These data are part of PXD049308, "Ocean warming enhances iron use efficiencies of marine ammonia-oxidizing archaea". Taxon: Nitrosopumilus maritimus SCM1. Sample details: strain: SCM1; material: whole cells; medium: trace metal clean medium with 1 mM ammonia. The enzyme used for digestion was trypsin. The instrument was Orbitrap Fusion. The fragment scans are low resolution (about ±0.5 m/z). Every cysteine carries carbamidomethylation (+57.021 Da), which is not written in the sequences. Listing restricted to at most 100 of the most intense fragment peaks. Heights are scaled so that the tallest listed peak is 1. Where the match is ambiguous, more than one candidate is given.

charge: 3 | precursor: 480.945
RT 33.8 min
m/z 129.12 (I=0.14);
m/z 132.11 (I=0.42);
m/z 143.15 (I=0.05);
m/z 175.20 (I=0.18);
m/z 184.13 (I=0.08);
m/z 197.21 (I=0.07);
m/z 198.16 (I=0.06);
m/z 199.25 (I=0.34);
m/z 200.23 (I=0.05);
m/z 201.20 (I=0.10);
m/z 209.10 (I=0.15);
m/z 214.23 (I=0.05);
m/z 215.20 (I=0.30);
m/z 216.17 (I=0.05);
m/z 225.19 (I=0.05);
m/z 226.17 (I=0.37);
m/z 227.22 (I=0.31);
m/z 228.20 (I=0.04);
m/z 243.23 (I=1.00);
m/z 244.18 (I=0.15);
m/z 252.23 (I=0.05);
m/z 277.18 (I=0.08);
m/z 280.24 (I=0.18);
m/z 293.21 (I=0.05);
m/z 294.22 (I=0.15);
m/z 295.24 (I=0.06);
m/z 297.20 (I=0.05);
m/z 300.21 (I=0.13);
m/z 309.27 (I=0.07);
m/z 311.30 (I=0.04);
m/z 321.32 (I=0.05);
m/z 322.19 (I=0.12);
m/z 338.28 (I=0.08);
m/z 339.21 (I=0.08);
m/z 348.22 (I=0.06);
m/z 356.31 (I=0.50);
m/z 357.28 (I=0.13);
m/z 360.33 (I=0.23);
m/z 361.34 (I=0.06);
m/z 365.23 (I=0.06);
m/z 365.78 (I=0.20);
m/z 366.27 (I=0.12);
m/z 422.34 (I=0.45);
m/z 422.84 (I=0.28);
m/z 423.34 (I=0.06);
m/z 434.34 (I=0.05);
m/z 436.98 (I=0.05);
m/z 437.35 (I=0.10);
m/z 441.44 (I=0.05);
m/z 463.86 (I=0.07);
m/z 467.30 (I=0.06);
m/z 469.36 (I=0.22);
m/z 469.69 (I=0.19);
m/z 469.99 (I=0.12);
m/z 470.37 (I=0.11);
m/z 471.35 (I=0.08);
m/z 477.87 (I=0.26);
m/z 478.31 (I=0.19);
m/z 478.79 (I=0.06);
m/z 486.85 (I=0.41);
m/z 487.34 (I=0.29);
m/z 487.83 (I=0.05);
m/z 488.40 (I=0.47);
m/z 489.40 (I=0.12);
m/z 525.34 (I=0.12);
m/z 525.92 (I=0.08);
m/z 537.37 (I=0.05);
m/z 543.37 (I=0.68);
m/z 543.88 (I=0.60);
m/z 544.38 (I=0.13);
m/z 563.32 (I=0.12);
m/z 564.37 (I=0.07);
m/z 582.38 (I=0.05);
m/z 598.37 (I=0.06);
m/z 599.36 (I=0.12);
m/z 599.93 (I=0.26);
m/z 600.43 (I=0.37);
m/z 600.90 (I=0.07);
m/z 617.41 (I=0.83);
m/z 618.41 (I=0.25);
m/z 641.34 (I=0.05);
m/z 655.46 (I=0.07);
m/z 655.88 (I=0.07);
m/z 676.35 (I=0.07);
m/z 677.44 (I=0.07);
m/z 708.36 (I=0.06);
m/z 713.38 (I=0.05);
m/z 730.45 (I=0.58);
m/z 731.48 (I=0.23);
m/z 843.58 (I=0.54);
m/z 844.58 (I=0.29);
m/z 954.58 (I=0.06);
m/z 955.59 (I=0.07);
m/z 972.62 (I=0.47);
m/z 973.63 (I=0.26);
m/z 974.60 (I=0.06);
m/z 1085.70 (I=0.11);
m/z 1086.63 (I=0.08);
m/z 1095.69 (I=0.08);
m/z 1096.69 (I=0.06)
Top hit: NQILELLEQGKR
Probability correct: 99%
Chemical formula: C62H109N19O20
Calculated mass: 1439.8096 Da
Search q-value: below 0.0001
Protein: Exosome complex component Rrp42 (rrp42, A9A5D0)
Order not shown by the fragments: N1-Q2, G10-K11
Ion assignments:
175.20 → y1
360.33 → y3
488.40 → y4
617.41 → y5
309.27 → y5^2
730.45 → y6
365.78 → y6^2
843.58 → y7
422.34 → y7^2
972.62 → y8
486.85 → y8^2
1085.70 → y9
543.37 → y9^2
599.93 → y10^2
243.23 → b2
469.36 → b4
598.37 → b5
599.36 → y5-18
954.58 → y8-18
955.59 → y8-17
225.19 → b2-18
226.17 → b2-17
338.28 → b3-18
339.21 → b3-17
215.20 → a2
356.31 → b3 or b6^2
361.34 → y3+i
489.40 → y4+i
618.41 → y5+i
731.48 → y6+i
844.58 → y7+i
973.63 → y8+i
1086.63 → y9+i